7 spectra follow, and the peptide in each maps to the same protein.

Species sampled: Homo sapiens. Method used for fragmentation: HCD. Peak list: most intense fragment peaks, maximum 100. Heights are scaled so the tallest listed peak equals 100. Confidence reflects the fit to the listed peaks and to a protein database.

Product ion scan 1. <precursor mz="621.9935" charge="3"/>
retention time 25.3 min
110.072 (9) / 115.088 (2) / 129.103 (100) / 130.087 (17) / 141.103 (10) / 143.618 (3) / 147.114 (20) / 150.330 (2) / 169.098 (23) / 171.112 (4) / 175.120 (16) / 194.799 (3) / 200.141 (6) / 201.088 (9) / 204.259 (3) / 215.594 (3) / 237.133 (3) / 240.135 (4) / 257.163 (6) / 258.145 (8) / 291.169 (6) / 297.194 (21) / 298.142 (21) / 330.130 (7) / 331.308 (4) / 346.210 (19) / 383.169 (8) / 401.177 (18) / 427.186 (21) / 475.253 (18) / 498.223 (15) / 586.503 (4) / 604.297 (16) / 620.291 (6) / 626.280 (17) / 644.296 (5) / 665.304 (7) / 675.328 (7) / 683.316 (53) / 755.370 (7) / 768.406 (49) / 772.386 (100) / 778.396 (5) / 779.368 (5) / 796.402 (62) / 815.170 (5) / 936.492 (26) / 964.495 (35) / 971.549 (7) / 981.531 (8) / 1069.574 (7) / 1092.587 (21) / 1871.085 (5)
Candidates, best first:
1. EDRPANLPAKPAEEAQK (0.99)
Fragment annotation:
129.103: y1-H2O
130.087: y1-NH3
141.103: internal PA-CO
147.114: y1
169.098: internal PA
200.141: internal AK
201.088: internal AE
257.163: y2-H2O
258.145: y2-NH3
297.194: internal PAK
298.142: internal PAE
330.130: internal AEE
346.210: y3
383.169: b3-H2O
401.177: b3
427.186: internal PAEE
475.253: y4
498.223: internal PAEEA
604.297: y5
626.280: internal PAEEAQ
665.304: b6-H2O
675.328: y6
683.316: b6
755.370: y7-NH3
768.406: a7
772.386: y7
778.396: b7-H2O
779.368: b7-NH3
796.402: b7
936.492: a9
964.495: b9
1092.587: b10

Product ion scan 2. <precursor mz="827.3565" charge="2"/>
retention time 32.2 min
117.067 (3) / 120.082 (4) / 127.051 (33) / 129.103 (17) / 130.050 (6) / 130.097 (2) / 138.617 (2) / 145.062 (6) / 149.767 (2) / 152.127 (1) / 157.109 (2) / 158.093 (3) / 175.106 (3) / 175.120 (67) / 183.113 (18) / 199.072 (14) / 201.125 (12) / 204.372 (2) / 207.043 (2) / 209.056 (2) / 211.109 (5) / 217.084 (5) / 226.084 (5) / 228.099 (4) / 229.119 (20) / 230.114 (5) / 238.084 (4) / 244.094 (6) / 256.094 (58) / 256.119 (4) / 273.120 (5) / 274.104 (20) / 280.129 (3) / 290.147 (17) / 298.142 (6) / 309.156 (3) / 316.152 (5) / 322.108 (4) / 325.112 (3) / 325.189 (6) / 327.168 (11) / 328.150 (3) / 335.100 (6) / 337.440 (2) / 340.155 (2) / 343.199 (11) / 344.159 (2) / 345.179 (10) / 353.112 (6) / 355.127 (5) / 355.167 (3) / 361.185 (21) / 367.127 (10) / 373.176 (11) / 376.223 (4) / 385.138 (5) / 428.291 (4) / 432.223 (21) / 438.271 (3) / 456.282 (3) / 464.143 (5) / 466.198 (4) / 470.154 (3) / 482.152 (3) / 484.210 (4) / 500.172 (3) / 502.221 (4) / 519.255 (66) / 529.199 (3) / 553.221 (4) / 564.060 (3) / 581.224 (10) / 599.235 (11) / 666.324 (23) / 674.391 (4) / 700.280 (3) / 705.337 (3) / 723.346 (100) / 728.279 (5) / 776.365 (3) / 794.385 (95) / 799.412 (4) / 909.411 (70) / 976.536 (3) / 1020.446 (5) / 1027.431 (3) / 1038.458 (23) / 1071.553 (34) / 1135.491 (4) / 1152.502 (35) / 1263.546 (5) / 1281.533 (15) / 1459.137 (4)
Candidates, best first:
1. GSEVENEDAGFSAADR (0.99)
Fragment annotation:
117.067: a2
120.082: immonium F
127.051: b2-H2O
145.062: b2
157.109: y1-H2O
158.093: y1-NH3
175.120: y1
199.072: internal SE-H2O
201.125: internal EV-CO
211.109: internal EV-H2O
217.084: internal SE
226.084: internal EN-H2O
229.119: internal EV
230.114: internal SAA
244.094: internal EN
256.094: b3-H2O
273.120: y2-NH3
274.104: b3
290.147: y2
298.142: internal SEV-H2O
316.152: internal SEV
344.159: y3-NH3
345.179: a4
355.167: b4-H2O
361.185: y3
373.176: b4
432.223: y4
484.210: b5-H2O
502.221: b5
519.255: y5
599.235: b6-NH3
666.324: y6
705.337: y7-H2O
723.346: y7
728.279: b7-NH3
794.385: y8
909.411: y9
1020.446: y10-H2O
1038.458: y10
1152.502: y11
1281.533: y12

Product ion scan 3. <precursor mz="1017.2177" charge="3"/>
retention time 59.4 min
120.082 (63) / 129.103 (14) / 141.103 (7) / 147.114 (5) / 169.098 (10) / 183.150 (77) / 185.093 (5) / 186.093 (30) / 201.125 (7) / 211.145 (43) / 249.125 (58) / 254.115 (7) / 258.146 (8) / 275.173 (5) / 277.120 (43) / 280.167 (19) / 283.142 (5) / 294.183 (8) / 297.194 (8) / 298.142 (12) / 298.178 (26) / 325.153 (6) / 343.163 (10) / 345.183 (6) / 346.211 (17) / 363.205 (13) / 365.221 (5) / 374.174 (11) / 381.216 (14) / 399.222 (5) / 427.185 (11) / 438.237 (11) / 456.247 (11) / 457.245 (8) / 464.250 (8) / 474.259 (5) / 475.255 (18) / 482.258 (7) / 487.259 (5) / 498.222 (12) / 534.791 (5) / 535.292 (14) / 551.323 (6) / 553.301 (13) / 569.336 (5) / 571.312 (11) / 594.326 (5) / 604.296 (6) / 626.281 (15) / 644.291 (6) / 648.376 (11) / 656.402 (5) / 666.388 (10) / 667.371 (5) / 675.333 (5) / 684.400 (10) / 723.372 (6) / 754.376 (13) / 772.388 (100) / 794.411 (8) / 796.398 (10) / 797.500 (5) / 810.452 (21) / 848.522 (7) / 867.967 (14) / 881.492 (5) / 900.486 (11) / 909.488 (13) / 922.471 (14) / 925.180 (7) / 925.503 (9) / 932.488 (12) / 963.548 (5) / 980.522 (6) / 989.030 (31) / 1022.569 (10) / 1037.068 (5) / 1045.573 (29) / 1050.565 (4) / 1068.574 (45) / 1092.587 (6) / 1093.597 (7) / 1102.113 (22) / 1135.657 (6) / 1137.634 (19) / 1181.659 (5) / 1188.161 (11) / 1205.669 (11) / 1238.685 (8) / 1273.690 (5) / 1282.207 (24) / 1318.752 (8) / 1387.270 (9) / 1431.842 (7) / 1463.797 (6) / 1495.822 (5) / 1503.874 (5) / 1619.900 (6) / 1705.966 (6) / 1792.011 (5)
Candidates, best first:
1. FEPLSTTALILEDRPANLPAKPAEEAQK (0.99)
Fragment annotation:
120.082: immonium F
129.103: y1-H2O
141.103: internal PA-CO
147.114: y1
169.098: internal PA
183.150: internal PL-CO
201.125: internal LS
211.145: internal PL
249.125: a2
258.146: y2-NH3
275.173: y2
277.120: b2
280.167: internal PLS-H2O
283.142: internal PAN
297.194: internal PAK
298.142: internal PAE
298.178: internal PLS
346.211: y3
374.174: b3
427.185: internal PAEE
457.245: y4-H2O
475.255: y4
487.259: b4
498.222: internal PAEEA
534.791: y10++
571.312: internal PLSTTA
594.326: internal PAKPAE
604.296: y5
626.281: internal PAEEAQ
675.333: b6
754.376: y7-H2O
772.388: y7
810.452: y15++
867.967: y16++
900.486: y8
925.180: y26+++
932.488: y17++
980.522: y18-NH3++
989.030: y18++
1037.068: y19-NH3++
1045.573: y19++
1050.565: y10-H2O
1068.574: y10
1093.597: y20-NH3++
1102.113: y20++
1137.634: y21++
1181.659: y11
1188.161: b22++
1238.685: y23++
1273.690: y24-NH3++
1282.207: y24++
1387.270: y26++
1463.797: y14
1619.900: y15

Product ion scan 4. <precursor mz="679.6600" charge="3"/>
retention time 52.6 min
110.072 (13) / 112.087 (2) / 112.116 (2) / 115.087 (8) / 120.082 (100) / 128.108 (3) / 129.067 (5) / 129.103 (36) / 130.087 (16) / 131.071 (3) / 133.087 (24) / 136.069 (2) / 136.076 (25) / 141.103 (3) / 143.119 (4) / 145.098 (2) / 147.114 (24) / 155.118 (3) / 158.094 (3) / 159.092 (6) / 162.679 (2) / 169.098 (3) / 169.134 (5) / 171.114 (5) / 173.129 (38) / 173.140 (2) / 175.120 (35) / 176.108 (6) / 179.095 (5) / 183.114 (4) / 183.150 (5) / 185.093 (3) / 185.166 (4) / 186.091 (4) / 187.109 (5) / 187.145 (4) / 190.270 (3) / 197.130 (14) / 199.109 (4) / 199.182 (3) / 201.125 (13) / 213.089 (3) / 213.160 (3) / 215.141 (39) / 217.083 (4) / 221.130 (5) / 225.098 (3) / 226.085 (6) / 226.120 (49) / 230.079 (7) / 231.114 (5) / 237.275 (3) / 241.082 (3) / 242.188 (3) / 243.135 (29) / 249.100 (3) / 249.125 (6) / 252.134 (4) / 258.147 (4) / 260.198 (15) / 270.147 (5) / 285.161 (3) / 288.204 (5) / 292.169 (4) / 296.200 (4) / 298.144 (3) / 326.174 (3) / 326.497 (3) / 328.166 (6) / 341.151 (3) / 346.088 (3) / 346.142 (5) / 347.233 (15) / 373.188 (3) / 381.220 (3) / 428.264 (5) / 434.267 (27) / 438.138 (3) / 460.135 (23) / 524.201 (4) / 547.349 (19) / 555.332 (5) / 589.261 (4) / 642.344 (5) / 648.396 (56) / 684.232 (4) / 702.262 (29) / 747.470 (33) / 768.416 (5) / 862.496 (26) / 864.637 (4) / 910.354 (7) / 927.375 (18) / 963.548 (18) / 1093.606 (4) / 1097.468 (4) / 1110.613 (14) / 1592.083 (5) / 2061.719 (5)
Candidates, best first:
1. LENDDDPQFTN(deam)VTLSSIK (0.90)
Fragment annotation:
120.082: immonium F
129.103: y1-H2O
130.087: y1-NH3
147.114: y1
173.129: internal VT-CO
183.114: internal VT-H2O
185.093: internal DP-CO
201.125: internal VT
213.089: internal DP
215.141: a2
217.083: internal TN(deam)
221.130: internal FT-CO
226.120: internal PQ
230.079: internal ND
231.114: internal FT-H2O
242.188: y2-H2O
243.135: b2
249.125: internal FT
260.198: y2
341.151: internal DPQ
346.088: internal DDD
347.233: y3
373.188: internal PQF
434.267: y4
460.135: internal NDDD
547.349: y5
648.396: y6
702.262: b6
747.470: y7
862.496: y8
910.354: b8-NH3
927.375: b8
963.548: y9
1110.613: y10

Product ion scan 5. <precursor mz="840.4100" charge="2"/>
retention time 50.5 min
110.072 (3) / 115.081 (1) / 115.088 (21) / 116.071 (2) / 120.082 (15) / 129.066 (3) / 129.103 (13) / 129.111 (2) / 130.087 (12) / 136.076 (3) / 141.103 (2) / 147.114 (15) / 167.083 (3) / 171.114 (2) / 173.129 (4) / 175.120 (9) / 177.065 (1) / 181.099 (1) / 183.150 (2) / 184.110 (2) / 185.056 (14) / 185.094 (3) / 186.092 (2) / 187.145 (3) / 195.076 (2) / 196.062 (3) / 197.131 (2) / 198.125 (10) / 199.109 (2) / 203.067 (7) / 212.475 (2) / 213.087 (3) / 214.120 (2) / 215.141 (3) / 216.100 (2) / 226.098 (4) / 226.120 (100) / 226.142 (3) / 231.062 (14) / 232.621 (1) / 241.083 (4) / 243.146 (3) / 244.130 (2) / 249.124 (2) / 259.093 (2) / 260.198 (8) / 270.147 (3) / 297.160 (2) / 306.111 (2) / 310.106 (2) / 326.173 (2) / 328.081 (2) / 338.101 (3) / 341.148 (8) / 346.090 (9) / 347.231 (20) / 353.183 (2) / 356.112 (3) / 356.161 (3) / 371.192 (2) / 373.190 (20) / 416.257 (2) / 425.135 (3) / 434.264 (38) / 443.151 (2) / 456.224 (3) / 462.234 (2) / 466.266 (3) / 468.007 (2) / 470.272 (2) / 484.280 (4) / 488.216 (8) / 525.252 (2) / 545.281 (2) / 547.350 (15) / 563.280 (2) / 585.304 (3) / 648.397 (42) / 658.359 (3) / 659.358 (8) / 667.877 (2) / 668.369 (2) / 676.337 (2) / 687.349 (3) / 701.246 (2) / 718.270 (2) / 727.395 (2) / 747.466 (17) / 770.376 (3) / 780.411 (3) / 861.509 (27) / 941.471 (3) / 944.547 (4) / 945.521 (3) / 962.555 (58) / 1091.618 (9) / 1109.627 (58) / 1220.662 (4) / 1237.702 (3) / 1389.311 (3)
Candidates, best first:
1. DDDPQFTNVTLSSIK (0.99)
Fragment annotation:
120.082: immonium F
129.103: y1-H2O
130.087: y1-NH3
147.114: y1
185.094: internal DP-CO
187.145: internal TL-CO
197.131: internal TL-H2O
198.125: internal PQ-CO
203.067: a2
213.087: internal DP
214.120: internal NV
215.141: internal TL
216.100: internal TN
226.120: internal PQ
231.062: b2
249.124: internal FT
260.198: y2
328.081: b3-H2O
341.148: internal DPQ
346.090: b3
347.231: y3
373.190: internal PQF
416.257: y4-H2O
425.135: b4-H2O
434.264: y4
462.234: internal FTNV
488.216: internal DPQF
547.350: y5
648.397: y6
659.358: y12-NH3++
667.877: y12++
687.349: internal PQFTNV
701.246: b6-NH3
718.270: b6
747.466: y7
861.509: y8
944.547: y9-H2O
962.555: y9
1091.618: y10-H2O
1109.627: y10
1220.662: y11-NH3

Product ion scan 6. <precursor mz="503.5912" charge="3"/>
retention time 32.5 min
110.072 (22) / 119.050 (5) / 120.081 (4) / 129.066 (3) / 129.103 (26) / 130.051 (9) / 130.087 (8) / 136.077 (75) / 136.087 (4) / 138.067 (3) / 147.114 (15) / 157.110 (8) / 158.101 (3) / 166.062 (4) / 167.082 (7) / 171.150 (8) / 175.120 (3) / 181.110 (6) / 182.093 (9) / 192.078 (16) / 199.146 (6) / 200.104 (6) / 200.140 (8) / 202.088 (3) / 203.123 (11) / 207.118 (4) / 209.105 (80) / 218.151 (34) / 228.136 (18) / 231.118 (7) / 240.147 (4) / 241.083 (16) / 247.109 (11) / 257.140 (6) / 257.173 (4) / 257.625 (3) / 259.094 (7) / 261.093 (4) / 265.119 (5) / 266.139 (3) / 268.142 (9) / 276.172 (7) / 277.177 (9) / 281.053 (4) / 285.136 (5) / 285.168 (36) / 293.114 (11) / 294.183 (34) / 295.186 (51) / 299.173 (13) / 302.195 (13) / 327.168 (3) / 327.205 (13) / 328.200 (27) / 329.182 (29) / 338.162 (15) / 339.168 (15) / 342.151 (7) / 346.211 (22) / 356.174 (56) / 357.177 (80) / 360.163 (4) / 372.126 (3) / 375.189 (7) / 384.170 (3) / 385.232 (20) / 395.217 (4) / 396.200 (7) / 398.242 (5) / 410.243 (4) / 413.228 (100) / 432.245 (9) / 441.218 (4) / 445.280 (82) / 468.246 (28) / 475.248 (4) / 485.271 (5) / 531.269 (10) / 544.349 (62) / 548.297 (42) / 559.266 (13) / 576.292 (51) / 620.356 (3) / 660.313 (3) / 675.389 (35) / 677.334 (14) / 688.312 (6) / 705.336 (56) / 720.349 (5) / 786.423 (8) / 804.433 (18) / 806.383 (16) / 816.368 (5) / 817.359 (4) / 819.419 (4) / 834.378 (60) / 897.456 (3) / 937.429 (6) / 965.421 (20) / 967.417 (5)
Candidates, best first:
1. RQQYEEMVVQAK (0.99)
Fragment annotation:
129.103: y1-H2O
130.087: y1-NH3
136.077: immonium Y
147.114: y1
171.150: internal VV-CO
199.146: internal VV
200.104: internal QA
200.140: y2-H2O
203.123: internal MV-CO
207.118: b3++
218.151: y2
228.136: internal VQ
231.118: internal MV
241.083: internal EE-H2O
257.173: a2
259.094: internal EE
261.093: internal EM
265.119: internal YE-CO
268.142: b2-NH3
285.168: b2
293.114: internal YE
299.173: internal VQA
327.205: internal VVQ
328.200: y3-H2O
329.182: y3-NH3
342.151: internal EMV-H2O
346.211: y3
360.163: internal EMV
385.232: a3
395.217: b3-H2O
396.200: b3-NH3
398.242: internal VVQA
413.228: b3
445.280: y4
544.349: y5
548.297: a4
559.266: b4-NH3
576.292: b4
675.389: y6
688.312: b5-NH3
705.336: b5
786.423: y7-H2O
804.433: y7
806.383: a6
816.368: b6-H2O
817.359: b6-NH3
834.378: b6
937.429: a7
965.421: b7

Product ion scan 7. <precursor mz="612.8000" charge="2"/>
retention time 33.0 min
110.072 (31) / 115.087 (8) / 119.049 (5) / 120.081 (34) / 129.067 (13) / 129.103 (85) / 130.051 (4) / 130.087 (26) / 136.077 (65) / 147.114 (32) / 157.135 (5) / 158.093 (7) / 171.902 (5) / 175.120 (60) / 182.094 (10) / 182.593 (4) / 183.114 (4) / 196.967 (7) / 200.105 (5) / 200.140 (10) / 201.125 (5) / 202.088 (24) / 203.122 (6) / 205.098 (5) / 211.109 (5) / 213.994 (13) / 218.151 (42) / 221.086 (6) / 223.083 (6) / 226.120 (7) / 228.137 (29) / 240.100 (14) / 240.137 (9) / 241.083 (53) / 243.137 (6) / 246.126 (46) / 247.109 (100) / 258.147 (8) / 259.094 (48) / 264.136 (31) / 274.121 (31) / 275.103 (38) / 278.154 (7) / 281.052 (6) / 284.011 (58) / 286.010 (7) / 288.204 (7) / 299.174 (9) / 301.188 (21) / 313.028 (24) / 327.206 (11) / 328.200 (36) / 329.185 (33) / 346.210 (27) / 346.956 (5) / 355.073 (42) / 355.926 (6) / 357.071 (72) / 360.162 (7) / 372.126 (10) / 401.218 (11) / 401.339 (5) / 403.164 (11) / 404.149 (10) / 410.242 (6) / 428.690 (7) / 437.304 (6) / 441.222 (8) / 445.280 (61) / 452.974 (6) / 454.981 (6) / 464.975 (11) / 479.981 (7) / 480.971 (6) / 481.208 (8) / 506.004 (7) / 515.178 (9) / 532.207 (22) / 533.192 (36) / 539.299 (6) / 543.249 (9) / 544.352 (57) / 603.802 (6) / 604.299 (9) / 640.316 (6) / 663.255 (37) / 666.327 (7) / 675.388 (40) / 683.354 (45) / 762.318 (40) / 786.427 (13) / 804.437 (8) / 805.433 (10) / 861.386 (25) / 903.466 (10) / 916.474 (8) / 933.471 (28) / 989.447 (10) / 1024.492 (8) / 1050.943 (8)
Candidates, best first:
1. QYEEMVVQAK (0.90)
Fragment annotation:
129.103: y1-H2O
130.087: y1-NH3
136.077: immonium Y
147.114: y1
200.140: y2-H2O
201.125: y2-NH3
218.151: y2
264.136: a2
274.121: b2-H2O
275.103: b2-NH3
299.174: internal VQA
327.206: internal VVQ
328.200: y3-H2O
329.185: y3-NH3
346.210: y3
360.162: internal EMV
403.164: b3-H2O
404.149: b3-NH3
445.280: y4
532.207: b4-H2O
533.192: b4-NH3
544.352: y5
603.802: precursor-H2O++
604.299: precursor-NH3++
663.255: b5-H2O
675.388: y6
762.318: b6-H2O
786.427: y7-H2O
804.437: y7
861.386: b7-H2O
933.471: y8
989.447: b8-H2O

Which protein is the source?
TBC1 domain family member 14 (TBC1D14, Q9P2M4).

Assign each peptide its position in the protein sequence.
LENDDDPQFTNVTLSSIK (192-209), DDDPQFTNVTLSSIK (195-209), FEPLSTTALILEDRPANLPAKPAEEAQK (306-333), EDRPANLPAKPAEEAQK (317-333), RQQYEEMVVQAK (335-346), QYEEMVVQAK (337-346), GSEVENEDAGFSAADR (444-459).

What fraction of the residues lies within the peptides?
A total of 74 of 693 residues (11%).